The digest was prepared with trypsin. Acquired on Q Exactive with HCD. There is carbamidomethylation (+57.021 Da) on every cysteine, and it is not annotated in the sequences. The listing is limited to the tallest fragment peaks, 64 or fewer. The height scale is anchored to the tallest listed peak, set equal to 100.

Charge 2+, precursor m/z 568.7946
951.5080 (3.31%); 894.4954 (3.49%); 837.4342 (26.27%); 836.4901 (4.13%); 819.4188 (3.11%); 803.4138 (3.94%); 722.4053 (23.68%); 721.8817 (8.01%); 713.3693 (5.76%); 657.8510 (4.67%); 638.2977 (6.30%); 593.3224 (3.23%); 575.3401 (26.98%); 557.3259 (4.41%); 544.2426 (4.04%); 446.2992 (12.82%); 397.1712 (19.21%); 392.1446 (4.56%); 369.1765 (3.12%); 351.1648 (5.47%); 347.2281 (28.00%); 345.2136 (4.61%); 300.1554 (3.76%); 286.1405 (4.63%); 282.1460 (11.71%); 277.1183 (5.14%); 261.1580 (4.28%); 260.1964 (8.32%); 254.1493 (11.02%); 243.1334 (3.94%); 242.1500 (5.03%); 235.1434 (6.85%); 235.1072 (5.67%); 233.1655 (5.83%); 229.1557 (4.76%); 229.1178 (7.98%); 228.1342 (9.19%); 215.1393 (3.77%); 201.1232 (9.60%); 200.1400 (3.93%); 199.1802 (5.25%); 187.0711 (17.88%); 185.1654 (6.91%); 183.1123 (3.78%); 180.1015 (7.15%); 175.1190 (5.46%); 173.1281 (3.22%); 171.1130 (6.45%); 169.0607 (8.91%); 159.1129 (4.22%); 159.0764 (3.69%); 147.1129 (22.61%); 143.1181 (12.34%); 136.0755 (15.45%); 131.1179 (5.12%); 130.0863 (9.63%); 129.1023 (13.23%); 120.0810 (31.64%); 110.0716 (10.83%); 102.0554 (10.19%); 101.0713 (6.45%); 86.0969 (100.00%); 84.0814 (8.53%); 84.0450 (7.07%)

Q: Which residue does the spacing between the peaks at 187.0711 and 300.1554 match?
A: It works out to 113.0843, which fits leucine or isoleucine (L/I) (residue mass 113.0841).

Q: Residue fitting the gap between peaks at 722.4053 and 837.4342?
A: It works out to 115.0289, which fits aspartate (D) (residue mass 115.0269).

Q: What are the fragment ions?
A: y1 at 147.1129 | y2 at 260.1964 | y3 at 347.2281 | y4 at 446.2992 | y5 at 575.3401 | y6 at 722.4053 | y7 at 837.4342 | b2 at 187.0711 | b3 at 300.1554 | y1-H2O at 129.1023 | y1-NH3 at 130.0863 | y5-H2O at 557.3259 | y7-H2O at 819.4188 | b2-H2O at 169.0607 | b3-H2O at 282.1460 | b4-H2O at 397.1712 | b5-H2O at 544.2426 | a1 at 102.0554 | a2 at 159.0764 | int. GL-CO at 143.1181 | int. GL at 171.1130 | int. SI-CO at 173.1281 | int. SI-H2O at 183.1123 | int. SI at 201.1232 | int. LD at 229.1178 | int. FE at 277.1183 | int. GLD at 286.1405 | int. DFE at 392.1446 | imm(E-H2O) at 84.0450 | imm(K-NH3) at 84.0814 | imm(L/I) at 86.0969 | imm(F) at 120.0810

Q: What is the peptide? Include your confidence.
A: EGLDFEVSIK (confident)

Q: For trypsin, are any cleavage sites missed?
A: It has none.

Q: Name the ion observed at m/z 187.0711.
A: Peak at m/z 187.0711, assigned b2: the first 2 residues (EG), charge 1+.

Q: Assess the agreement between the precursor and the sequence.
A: The calculated m/z equals 568.7953; accordingly, the error equals -1.3 ppm.

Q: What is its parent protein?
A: Vitellogenin domain-containing protein (PSYICH_LOCUS4632, A0A9P0G871), residues 1881 to 1890.